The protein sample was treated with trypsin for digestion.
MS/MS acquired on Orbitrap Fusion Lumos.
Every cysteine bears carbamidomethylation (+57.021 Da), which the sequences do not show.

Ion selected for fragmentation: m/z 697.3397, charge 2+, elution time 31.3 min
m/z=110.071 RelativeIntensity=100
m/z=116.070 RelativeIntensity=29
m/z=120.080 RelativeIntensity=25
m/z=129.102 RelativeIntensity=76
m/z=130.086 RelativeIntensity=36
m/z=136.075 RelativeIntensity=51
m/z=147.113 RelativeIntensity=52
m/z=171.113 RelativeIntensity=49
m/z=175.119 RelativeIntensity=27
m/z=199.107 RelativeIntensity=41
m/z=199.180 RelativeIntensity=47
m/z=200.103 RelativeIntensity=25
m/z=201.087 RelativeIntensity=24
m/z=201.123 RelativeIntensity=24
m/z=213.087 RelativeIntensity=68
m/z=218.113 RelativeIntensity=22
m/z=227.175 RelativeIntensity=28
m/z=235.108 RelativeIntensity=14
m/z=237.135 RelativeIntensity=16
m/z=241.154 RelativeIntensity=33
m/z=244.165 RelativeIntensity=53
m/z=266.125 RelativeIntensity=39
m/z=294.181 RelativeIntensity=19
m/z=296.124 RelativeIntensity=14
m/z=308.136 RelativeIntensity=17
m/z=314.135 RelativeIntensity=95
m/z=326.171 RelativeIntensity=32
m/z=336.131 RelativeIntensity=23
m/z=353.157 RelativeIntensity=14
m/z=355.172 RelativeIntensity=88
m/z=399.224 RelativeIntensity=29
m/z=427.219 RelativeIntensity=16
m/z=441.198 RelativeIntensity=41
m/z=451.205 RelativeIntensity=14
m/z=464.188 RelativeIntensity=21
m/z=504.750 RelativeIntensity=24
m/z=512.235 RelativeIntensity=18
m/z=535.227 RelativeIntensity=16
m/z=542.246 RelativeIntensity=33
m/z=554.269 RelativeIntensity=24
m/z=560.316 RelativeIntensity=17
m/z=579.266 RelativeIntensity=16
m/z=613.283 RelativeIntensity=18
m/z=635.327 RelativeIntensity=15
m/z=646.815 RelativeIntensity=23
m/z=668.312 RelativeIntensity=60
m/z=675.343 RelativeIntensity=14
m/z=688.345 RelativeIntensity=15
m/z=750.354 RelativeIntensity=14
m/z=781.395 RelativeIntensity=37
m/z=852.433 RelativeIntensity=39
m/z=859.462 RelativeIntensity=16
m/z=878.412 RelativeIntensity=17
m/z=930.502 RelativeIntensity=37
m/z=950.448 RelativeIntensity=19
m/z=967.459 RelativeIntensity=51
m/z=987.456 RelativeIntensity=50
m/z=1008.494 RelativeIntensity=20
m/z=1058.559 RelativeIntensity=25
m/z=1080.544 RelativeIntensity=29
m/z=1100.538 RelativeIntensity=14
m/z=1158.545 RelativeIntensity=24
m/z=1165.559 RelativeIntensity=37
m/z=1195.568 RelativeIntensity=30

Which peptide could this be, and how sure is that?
{"TPDLDAINAQHQA": "99%"}

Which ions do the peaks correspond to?
ion	m/z
H immonium	110.071
a2	171.113
b2	199.107
y2-18	200.103
y2-17	201.087
internal PD	213.087
y2	218.113
internal QH	266.125
b3-18	296.124
b3	314.135
internal PDL	326.171
y3	355.172
a4	399.224
b4	427.219
internal PDLD	441.198
internal NAQH	451.205
internal PDLDA	512.235
b5	542.246
y5	554.269
b6	613.283
y12^2	646.815
y6	668.312
y7	781.395
y8	852.433
y9	967.459
y10	1080.544
b11-18	1158.545
y11	1195.568

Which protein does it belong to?
Major outer membrane protein OmpA (PI172_0587, A0AAD1F6L6), residues 236 to 248 (not unique: other genes encoding it, 12).

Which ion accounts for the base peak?
Assignment for m/z 110.071: H immonium, i.e. the immonium ion of histidine.